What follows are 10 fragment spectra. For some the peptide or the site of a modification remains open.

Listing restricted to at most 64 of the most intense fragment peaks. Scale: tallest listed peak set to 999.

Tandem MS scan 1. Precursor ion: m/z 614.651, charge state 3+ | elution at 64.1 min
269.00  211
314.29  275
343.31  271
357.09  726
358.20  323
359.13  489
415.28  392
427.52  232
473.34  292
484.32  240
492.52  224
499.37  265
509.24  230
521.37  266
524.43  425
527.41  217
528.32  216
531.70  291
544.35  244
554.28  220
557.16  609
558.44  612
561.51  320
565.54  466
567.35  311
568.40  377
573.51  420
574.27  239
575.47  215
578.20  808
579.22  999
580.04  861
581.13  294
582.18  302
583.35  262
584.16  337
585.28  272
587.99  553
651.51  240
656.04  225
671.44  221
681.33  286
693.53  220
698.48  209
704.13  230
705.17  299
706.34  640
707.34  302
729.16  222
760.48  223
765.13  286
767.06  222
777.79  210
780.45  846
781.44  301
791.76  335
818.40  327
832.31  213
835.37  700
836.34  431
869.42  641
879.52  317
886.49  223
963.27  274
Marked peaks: y2 +ER[+10.0083] at 314.29, y3 +T at 415.28, y4 +Y at 578.20, y5 +Q at 706.34, y6 +E at 835.37, y8++ +VQ at 531.70, y11++ +VAE at 681.33, y13++ +AS at 760.48, b7 at 651.51, b8 +E at 780.45, b9 +V at 879.52, b14++ at 765.13, y5 iso1 at 707.34, b8 iso1 at 781.44, y6 iso1 at 836.34
Likeliest peptide: K[+8.0142]VSASVAEVQEQYTER[+10.0083] [99%]
Molecular formula: C65[13C]12H126N16[15N]6O29
Monoisotopic mass: 1840.9286 Da
Matched intensity: 28%

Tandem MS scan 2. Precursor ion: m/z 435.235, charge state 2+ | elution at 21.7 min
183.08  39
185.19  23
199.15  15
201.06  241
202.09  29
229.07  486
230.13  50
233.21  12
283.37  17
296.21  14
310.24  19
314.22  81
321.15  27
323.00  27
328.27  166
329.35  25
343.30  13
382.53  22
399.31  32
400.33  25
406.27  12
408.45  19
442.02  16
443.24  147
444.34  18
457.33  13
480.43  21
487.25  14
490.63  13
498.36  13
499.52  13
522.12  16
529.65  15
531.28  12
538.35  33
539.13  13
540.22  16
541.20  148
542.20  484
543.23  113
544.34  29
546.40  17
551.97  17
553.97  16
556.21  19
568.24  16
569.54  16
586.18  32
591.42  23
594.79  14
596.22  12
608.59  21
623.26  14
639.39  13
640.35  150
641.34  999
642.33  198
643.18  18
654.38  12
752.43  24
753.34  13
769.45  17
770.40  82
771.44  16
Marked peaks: y1 +R[+10.0083] at 185.19, y2 +E at 314.22, y3 +E at 443.24, y4 +V at 542.20, y5 +V at 641.34, y5++ at 321.15, y6 +E at 770.40, b2 +VE at 229.07, b3 +V at 328.27, y6-H2O at 752.43, b5-H2O at 538.35, a2 at 201.06, a4 at 399.31, y3 iso1 at 444.34, y4 iso1 at 543.23, y5 iso1 at 642.33, y6 iso1 at 771.44
Likeliest peptide: VEVVEER[+10.0083] [99%]
Molecular formula: C30[13C]6H62N6[15N]4O14
Monoisotopic mass: 868.4530 Da
Matched intensity: 74%

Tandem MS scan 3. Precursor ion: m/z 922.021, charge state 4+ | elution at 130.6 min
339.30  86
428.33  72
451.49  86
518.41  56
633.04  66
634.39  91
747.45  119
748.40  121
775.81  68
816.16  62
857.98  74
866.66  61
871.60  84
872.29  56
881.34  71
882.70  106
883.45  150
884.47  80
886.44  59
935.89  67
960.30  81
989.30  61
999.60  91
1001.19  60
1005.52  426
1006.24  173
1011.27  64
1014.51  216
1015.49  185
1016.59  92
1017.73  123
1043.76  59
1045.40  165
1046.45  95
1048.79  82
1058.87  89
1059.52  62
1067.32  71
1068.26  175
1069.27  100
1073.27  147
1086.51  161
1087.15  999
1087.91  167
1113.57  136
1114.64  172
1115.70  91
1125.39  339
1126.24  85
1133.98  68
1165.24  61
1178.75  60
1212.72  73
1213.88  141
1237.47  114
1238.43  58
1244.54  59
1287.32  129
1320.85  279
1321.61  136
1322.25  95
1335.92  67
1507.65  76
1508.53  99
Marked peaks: y4 at 518.41, y8++ at 451.49, y9 +L at 1014.51, y10 +V at 1113.57, y11 +V at 1212.72, y14++ +PLQ at 775.81, y19++ at 1073.27, y24++ at 1320.85, y27++ +PLY at 1507.65, y27+++ at 1005.52, b4 at 428.33, b9 at 1045.40, b18++ at 1017.73, b19++ +T at 1068.26, b22++ +PLQ at 1237.47, b19-H2O++ at 1058.87, y8-H2O or y16++ at 883.45, b10-NH3 or y30+++ at 1125.39, b9 iso1 at 1046.45
Likeliest peptide: LAQDPFPLYPGEVLEK[+8.0142]DITPLQVVLPNTALHLK[+8.0142] [90%]
Molecular formula: C160[13C]12H274N36[15N]4O48
Monoisotopic mass: 3684.0513 Da
Matched intensity: 36%

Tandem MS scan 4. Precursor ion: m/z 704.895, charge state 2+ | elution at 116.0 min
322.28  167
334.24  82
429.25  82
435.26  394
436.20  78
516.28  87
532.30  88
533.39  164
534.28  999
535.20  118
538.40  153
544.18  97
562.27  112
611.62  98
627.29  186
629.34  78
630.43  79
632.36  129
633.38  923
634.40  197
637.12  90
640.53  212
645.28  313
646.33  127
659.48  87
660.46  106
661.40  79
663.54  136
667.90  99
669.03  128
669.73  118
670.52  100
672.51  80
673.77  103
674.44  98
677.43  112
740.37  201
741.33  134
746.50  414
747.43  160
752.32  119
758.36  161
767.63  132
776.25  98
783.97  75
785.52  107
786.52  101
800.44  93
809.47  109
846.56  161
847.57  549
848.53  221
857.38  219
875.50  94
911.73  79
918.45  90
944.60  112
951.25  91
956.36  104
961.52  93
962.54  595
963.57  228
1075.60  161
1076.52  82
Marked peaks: y2 +HR[+10.0083] at 322.28, y3 +L at 435.26, y4 +V at 534.28, y5 +V at 633.38, y6 +L at 746.50, y7 +T at 847.57, y8 +D at 962.54, y9 +L at 1075.60, y9++ at 538.40, y11++ +GF at 640.53, b3 +EGF at 334.24, b5 +LD at 562.27, b8 +TLV at 875.50, y4-H2O at 516.28, b4-H2O at 429.25, b5-H2O at 544.18, b6-H2O at 645.28, b7-H2O at 758.36, b8-H2O at 857.38, y3 iso1 at 436.20, y4 iso1 at 535.20, y5 iso1 at 634.40, b6-H2O iso1 at 646.33, y6 iso1 at 747.43, y7 iso1 at 848.53, y8 iso1 at 963.57, y9 iso1 at 1076.52
Likeliest peptide: EGFLDTLVVLHR[+10.0083] [99%]
Molecular formula: C58[13C]6H103N13[15N]4O18
Monoisotopic mass: 1407.7750 Da
Matched intensity: 63%

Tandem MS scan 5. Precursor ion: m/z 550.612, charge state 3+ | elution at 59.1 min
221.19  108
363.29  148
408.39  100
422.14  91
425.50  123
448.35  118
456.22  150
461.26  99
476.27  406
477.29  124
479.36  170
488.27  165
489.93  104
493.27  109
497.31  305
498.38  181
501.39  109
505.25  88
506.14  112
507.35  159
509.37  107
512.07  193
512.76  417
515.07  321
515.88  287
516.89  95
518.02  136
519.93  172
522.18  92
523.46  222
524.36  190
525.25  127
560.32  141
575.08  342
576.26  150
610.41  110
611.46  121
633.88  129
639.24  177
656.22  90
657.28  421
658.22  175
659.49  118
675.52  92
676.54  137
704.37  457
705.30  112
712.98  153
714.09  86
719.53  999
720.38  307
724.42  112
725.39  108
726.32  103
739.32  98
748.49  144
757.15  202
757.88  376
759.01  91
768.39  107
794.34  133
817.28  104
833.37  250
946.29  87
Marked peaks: y3 +HAK[+8.0142] at 363.29, y4 +L at 476.27, y6 +EV at 704.37, y7 +E at 833.37, y8++ +C[+57.0215] at 497.31, y10++ +EV at 611.46, b5 at 657.28, b6 +C[+57.0215] at 817.28, b7 +E at 946.29, b11++ at 712.98, b5-H2O at 639.24, b12++ or y12-H2O++ at 748.49, y4 iso1 at 477.29, b5 iso1 at 658.22, y6 iso1 at 705.30
Likeliest peptide: K[+8.0142]YEEVC[+57.0215]EEVLHAK[+8.0142] [99%]
Molecular formula: C59[13C]12H112N14[15N]4O24S
Monoisotopic mass: 1648.8102 Da
Matched intensity: 28%

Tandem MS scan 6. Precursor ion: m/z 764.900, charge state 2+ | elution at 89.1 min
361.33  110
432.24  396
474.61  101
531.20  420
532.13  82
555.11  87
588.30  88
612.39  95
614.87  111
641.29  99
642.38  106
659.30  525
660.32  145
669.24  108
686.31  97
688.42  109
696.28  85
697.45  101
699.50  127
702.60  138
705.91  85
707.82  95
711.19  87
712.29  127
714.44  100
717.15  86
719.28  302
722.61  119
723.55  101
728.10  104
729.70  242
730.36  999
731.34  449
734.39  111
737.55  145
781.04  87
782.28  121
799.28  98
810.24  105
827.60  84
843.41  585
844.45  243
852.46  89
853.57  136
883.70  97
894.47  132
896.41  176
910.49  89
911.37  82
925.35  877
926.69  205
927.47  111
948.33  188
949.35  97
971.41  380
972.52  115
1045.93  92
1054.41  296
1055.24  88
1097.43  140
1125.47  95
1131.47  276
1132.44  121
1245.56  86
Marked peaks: y3 +AE[+57.0215]R at 432.24, y4 +V at 531.20, y5 +Q at 659.30, y6 +A at 730.36, y7 +L at 843.41, y8 +Q at 971.41, y9 +C[+57.0215] at 1131.47, y10 +N at 1245.56, b6 at 686.31, b7 +L at 799.28, b10 +AQV at 1097.43, y5-H2O at 641.29, y6-H2O at 712.29, b6-NH3 at 669.24, b7-NH3 at 782.28, b8-H2O at 852.46, y4 iso1 at 532.13, y5 iso1 at 660.32, y6 iso1 at 731.34, y7 iso1 at 844.45, y8 iso1 at 972.52, y9 iso1 at 1132.44
Likeliest peptide: IGLNC[+57.0215]QLAQVAE[+57.0215]R [75%]; else something unlisted [25%]

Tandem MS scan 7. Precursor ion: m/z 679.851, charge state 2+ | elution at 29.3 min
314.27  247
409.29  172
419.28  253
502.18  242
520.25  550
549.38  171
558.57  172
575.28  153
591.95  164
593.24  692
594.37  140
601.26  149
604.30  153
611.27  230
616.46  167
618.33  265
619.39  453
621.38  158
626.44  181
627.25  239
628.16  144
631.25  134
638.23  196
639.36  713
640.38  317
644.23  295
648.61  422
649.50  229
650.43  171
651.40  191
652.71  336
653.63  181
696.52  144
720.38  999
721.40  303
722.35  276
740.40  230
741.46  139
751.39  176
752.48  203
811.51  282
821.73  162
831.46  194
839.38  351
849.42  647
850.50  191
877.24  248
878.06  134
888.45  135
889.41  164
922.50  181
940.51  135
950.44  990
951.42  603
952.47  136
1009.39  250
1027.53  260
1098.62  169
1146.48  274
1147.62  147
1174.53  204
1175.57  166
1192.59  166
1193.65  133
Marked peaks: y3 +SFR[+10.0083] at 419.28, y4 +T at 520.25, y5 +V at 619.39, y6 +T at 720.38, y7 +E at 849.42, y8 +T at 950.44, y11++ +ANR[+10.0083] at 651.40, b4 at 409.29, b6 +TE at 639.36, b7 +T at 740.40, b8 +V at 839.38, b9 +T at 940.51, b10 +S at 1027.53, b11 +F at 1174.53, y2-H2O at 314.27, y7-H2O at 831.46, y9-H2O at 1098.62, b6-H2O at 621.38, b9-H2O at 922.50, b10-H2O at 1009.39, a6 at 611.27, b6 iso1 at 640.38, y6 iso1 at 721.40, b7 iso1 at 741.46, y7 iso1 at 850.50, y8 iso1 at 951.42, b11 iso1 at 1175.57
Likeliest peptide: GANR[+10.0083]TETVTSFR[+10.0083] [99%]
Molecular formula: C43[13C]12H91N11[15N]8O20
Monoisotopic mass: 1357.6853 Da
Matched intensity: 54%

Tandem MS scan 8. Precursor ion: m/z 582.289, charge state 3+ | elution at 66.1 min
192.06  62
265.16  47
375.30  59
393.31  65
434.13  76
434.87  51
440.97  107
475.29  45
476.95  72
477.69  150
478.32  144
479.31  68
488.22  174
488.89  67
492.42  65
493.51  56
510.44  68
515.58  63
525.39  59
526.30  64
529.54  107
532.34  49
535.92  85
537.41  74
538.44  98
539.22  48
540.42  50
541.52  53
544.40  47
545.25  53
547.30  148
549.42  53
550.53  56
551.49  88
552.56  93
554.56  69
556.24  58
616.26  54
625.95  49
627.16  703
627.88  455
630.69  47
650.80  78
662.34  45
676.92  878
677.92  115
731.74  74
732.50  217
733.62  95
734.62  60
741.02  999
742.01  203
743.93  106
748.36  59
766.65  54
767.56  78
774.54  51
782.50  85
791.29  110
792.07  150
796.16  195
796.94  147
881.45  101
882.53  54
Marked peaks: y8++ at 477.69, y10++ +LW at 627.16, y11++ +V at 676.92, y12++ +Q at 741.02, b2 +YT at 265.16, b3 +Q at 393.31, b4 +V at 492.42, y13-H2O++ at 782.50, b6 or y13++ at 791.29
Likeliest peptide: YTQVLWSGSEDQR[+10.0083]R[+10.0083] [80%]; else something unlisted [20%]

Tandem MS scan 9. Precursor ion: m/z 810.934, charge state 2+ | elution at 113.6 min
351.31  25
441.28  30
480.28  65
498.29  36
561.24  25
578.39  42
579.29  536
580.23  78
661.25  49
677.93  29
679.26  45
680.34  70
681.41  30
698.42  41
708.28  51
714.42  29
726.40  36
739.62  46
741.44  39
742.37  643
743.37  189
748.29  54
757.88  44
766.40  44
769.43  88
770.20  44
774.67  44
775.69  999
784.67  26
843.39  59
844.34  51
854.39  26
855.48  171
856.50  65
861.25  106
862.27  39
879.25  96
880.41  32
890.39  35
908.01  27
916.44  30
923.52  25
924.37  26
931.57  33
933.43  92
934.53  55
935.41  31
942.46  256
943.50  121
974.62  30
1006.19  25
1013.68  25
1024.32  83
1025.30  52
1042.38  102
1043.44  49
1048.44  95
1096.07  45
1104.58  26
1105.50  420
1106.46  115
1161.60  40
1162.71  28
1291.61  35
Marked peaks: y5 at 579.29, y6 +Y at 742.37, y7 +L at 855.48, y8 +S at 942.46, y9 +Y at 1105.50, y11 +SV at 1291.61, b6 at 679.26, b7 +S at 766.40, b8 +L at 879.25, b9 +Y at 1042.38, y5-H2O at 561.24, y8-H2O at 924.37, b5-H2O at 498.29, b6-H2O at 661.25, b7-H2O at 748.29, b8-H2O at 861.25, b9-H2O at 1024.32, y5 iso1 at 580.23, y6 iso1 at 743.37, y7 iso1 at 856.50, b8-H2O iso1 at 862.27, b8 iso1 at 880.41, y8 iso1 at 943.50, b9-H2O iso1 at 1025.30, b9 iso1 at 1043.44, y9 iso1 at 1106.46
Likeliest peptide: SLESVYSLYPTLSR[+6.0201] [90%]
Molecular formula: C67[13C]6H115N17O24
Monoisotopic mass: 1619.8502 Da
Matched intensity: 58%

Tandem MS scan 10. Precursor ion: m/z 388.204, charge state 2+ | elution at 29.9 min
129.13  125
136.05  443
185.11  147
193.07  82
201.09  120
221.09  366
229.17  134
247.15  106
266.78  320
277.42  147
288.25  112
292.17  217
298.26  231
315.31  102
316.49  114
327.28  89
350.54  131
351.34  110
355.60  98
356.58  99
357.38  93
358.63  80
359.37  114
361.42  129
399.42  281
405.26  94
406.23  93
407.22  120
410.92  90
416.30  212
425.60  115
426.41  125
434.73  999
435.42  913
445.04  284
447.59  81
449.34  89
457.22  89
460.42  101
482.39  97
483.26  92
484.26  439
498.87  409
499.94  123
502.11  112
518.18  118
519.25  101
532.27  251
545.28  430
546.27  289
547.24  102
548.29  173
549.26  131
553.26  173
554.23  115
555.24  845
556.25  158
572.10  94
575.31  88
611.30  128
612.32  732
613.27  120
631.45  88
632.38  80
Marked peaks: y1 +R[+10.0083] at 185.11, y2 +L at 298.26, y4 +DA at 484.26, y5 +A at 555.24, y6 +G at 612.32, b2 +YG at 221.09, b3 +A at 292.17, b4 +D at 407.22, a2 at 193.07, y5 iso1 at 556.25, y6 iso1 at 613.27
Likeliest peptide: YGADALR[+10.0083] [99%]
Molecular formula: C27[13C]6H52N6[15N]4O11
Monoisotopic mass: 774.3900 Da
Matched intensity: 27%

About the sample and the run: Taxon: Homo sapiens. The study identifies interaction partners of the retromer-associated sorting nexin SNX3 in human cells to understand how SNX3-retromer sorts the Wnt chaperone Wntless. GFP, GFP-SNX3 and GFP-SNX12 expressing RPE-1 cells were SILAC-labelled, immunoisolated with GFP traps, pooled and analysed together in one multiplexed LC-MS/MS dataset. SILAC-labelled (light/medium/heavy) RPE-1 cells lysed in NP40 buffer; GFP nanotrap immunoisolation; pooled beads eluted in LDS buffer; SDS-PAGE separation; LC-MS/MS on LTQ Orbitrap Velos. Conditions of this sample: strain: RPE-1; material: cell lysate; extract: GFP nanotrap immunoprecipitation; silac channels: GFP (light), GFP-SNX3 (medium), GFP-SNX12 (heavy). Protein digestion was performed with trypsin. Spectra from LTQ Orbitrap Velos, fragmentation method CID. Low-resolution MS/MS; allow 0.5 m/z on fragment masses.